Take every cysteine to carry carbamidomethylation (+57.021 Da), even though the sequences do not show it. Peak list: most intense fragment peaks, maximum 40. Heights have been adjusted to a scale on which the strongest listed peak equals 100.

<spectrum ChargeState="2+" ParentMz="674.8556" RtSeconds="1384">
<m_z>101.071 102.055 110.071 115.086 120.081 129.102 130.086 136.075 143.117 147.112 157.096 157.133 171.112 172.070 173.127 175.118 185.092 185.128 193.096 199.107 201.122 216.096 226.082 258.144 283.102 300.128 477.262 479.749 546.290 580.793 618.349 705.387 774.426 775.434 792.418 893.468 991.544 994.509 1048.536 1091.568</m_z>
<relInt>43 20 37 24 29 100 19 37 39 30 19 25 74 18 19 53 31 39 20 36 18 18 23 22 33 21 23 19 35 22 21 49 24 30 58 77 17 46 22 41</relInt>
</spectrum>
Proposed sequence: VASPTTSSASTALR
Assignment confidence: 99%
Formula: C55H97N17O22
Mass error: -2.0 ppm
Matched intensity: 52%
Backbone bonds with an ion: 8 of 13
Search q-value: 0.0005
Source protein: Uncharacterized protein (PTTT1_LOCUS40178, A0A8J9TA90)
Protein's organism: Phaeodactylum tricornutum
Measured neutral mass: 1347.697 Da
Interpreted peaks:
143.117	a2+
157.096	int SP-CO
157.133	int AL-CO
171.112	b2+
175.118	y1+
185.092	int SP
185.128	int AL
199.107	int PT
258.144	b3+
546.290	y11++
580.793	y12-H2O++
618.349	y6+
705.387	y7+
792.418	y8+
893.468	y9+
994.509	y10+
1091.568	y11+

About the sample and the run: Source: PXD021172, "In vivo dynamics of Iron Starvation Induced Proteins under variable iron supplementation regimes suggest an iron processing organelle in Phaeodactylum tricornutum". The material is from Phaeodactylum tricornutum. Experimental condition: material: cells. Peptides were produced with trypsin as the protease. Acquired on Q Exactive Plus.